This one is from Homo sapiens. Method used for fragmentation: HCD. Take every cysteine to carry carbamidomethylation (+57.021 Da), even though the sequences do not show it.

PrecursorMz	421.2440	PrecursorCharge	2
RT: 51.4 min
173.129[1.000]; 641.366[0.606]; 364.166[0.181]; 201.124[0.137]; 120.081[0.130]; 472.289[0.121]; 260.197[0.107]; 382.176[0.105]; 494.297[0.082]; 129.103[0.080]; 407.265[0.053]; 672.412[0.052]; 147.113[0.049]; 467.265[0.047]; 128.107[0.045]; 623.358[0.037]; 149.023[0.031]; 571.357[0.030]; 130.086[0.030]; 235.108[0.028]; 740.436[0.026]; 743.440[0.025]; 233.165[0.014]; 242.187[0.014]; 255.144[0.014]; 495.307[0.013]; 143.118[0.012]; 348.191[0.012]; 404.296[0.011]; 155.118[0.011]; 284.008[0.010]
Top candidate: TVFSFLK
Assignment confidence: secure, 99%
Modifications: none
Calculated mass: 840.4745 Da
Mass error: -1.3 ppm
Cleavages seen: 6 of 6
Measured neutral mass: 840.473 Da
Residues whose order the peaks leave open: none
Fragment ions: 120.081 = Imm-F, 129.103 = y1-H2O, 130.086 = y1-NH3, 147.113 = y1, 173.129 = a2, 201.124 = b2, 235.108 = int(FS), 242.187 = y2-H2O, 260.197 = y2, 348.191 = b3, 364.166 = int(FSF-H2O), 382.176 = int(FSF), 407.265 = y3, 494.297 = y4, 623.358 = y5-H2O, 641.366 = y5, 740.436 = y6